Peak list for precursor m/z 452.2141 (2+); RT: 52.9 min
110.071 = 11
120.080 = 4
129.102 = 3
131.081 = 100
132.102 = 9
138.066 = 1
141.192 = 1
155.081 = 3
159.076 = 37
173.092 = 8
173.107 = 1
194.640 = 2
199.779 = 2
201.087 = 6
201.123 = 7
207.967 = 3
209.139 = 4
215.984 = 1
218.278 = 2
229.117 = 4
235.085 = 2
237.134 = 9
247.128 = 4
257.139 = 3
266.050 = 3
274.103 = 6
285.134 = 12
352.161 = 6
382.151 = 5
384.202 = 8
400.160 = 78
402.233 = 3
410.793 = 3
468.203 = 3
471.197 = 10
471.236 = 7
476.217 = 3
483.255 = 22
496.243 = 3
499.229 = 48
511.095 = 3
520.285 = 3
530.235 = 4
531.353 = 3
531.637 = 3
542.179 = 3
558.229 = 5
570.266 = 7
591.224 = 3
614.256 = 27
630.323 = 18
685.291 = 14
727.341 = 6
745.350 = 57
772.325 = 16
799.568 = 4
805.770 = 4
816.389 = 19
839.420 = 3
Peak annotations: 131.081: a2, 400.160: internal DFH, 745.350: y6, 499.229: internal DFHV, 159.076: b2, 483.255: y4, 816.389: y7, 630.323: y5, 772.325: b7, 285.134: internal FH, 110.071: immonium H, 471.197: internal ADFH, 237.134: internal HV, 132.102: y1, 384.202: internal FHV, 352.161: internal HVD, 274.103: b3, 727.341: y6-18, 558.229: b5, 247.128: y2, 229.117: y2-18, 120.080: immonium F, 530.235: a5, 209.139: internal HV-28, 257.139: internal FH-28
Best match: SADFHVDL (99%)
Chemical formula: C40H58N10O14
Theoretical neutral mass: 902.4134 Da
Bond coverage: 7 of 7
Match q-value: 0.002
Order not shown by the fragments: none

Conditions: Taxon: Homo sapiens. Conditions of this sample: strain: C8166; material: T cell line cells; treatment: HIV-1 IIIB infection; extract: HLA class I-bound peptides (W6/32 immunoprecipitation). Prep note: protease digestion skipped. Instrument | Orbitrap Fusion Lumos.